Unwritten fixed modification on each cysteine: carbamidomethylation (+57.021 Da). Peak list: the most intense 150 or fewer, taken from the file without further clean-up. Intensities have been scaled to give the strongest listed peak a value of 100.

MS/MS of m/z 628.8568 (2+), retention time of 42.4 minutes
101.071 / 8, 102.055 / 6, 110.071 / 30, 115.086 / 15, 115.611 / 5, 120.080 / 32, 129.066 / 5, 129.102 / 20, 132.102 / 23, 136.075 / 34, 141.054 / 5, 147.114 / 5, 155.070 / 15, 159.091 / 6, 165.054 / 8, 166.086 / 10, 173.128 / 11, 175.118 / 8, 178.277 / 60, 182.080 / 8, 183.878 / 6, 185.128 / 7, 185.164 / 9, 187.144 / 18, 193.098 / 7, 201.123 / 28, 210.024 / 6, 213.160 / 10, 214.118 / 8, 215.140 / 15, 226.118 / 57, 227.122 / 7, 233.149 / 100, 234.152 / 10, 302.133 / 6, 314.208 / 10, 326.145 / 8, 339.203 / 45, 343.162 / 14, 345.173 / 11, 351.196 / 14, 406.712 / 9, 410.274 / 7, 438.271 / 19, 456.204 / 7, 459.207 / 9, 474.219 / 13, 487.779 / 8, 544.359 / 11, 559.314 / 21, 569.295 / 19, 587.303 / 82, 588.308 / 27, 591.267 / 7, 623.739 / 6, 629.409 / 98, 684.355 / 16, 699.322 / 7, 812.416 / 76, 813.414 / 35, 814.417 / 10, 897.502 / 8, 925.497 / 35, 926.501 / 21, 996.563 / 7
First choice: KTDELPQLVTL
P(correct): 0.99
Modified residues: none; Explained intensity: 48%; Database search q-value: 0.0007; Organism: Homo sapiens; Measured neutral mass: 1255.699 Da
Assignments:
101.071,immonium Q
102.055,immonium E
132.102,y1
215.140,y2-H2O
233.149,y2
234.152,y2 isotope
314.208,y3-H2O
339.203,internal LPQ
345.173,b3
406.712,b7 2+
438.271,internal PQLV
456.204,b4-H2O
459.207,internal TDEL
474.219,b4
569.295,b5-H2O
587.303,b5
588.308,b5 isotope
684.355,b6
812.416,b7
813.414,b7 isotope
814.417,b7 2nd isotope
897.502,a8
925.497,b8
926.501,b8 isotope

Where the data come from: Derived from Homo sapiens. The study asks how leader and follower cell subpopulations, isolated from a collectively invading cancer cell population by image-guided selection (SaGA), communicate during cooperative invasion. Conditioned media from the two subpopulations were compared by label-free proteomics to define differences in their secreted proteins. The sample: material: conditioned medium; strain: leader subpopulation. The protein sample was treated with trypsin for digestion. Data were collected with HCD fragmentation on Thermo Orbitrap Fusion Lumos Tribrid.